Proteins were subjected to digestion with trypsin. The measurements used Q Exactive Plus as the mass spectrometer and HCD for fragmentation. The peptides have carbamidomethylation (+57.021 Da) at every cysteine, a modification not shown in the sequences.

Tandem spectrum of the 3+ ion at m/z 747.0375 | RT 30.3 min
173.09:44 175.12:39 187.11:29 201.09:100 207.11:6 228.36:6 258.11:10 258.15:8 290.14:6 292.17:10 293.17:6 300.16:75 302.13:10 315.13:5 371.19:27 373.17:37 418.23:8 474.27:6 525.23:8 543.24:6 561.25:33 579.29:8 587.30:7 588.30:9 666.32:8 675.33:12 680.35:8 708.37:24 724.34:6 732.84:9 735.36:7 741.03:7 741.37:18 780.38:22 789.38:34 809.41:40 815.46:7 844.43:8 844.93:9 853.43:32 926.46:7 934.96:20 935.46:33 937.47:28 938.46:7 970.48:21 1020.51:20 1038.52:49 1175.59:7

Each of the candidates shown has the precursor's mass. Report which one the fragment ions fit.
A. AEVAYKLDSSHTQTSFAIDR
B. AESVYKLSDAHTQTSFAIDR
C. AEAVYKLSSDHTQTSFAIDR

Choice A, AEVAYKLDSSHTQTSFAIDR.

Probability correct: 99%
Annotation: a2 = 173.09, y1 = 175.12, b2 = 201.09, y2 = 290.14, internal YK = 292.17, b3 = 300.16, b4 = 371.19, y4 = 474.27, y10-H2O++ = 579.29, y10++ = 588.30, y12-H2O++ = 666.32, y12++ = 675.33, y18+++ = 680.35, y6 = 708.37, y13++ = 732.84, p-H2O+++ = 741.03, p-NH3+++ = 741.37, y14-H2O++ = 780.38, y14++ = 789.38, y7 = 809.41, y15-H2O++ = 844.43, y15-H2O++ M+1 = 844.93, y15++ = 853.43, y16++ = 934.96, y16++ M+1 = 935.46, y8 = 937.47, y17++ = 970.48, y9-H2O = 1020.51, y9 = 1038.52, y10 = 1175.59